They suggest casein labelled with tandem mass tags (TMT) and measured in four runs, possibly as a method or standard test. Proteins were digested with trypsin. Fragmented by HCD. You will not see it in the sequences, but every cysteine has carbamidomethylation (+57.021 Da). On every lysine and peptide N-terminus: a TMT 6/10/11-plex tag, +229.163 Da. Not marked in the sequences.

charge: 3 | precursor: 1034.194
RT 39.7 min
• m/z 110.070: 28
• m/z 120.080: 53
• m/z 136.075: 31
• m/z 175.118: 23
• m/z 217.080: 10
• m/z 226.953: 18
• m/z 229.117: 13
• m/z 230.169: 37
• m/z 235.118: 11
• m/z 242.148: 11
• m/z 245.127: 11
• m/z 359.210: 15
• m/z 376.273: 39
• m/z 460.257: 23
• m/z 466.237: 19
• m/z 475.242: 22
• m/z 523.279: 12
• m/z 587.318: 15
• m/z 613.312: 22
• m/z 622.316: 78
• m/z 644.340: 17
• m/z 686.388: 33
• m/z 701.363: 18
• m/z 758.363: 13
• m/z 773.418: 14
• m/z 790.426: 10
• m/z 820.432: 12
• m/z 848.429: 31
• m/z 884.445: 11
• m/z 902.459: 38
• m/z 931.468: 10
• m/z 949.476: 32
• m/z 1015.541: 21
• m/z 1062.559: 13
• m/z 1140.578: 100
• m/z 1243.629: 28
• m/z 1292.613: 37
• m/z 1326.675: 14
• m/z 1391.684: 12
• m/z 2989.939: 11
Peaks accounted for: 1140.578: y(9)+, 120.080: imm. F, 902.459: b(6)+, 230.169: intact tag, 686.388: b(4)+, 949.476: y(17)-NH3++, 136.075: imm. Y, 1243.629: b(10)+, 460.257: a(2)+, 175.118: y(1)+, 1015.541: b(7)+, 359.210: b(1)+, 587.318: b(3)+, 1326.675: y(11)+, 773.418: b(5)+, 758.363: y(5)+, 229.117: EV internal, 242.148: GIA internal, 884.445: b(6)-H2O+, 217.080: SE internal
Best candidate: EEVVSELGNGIAAFESVPTAIYCFLR - 90%
Modified residues: only the fixed ones; Elemental formula: C137[13C]4H219N32[15N]O43S; Share of listed intensity explained: 55%; Measured neutral mass: 3099.560 Da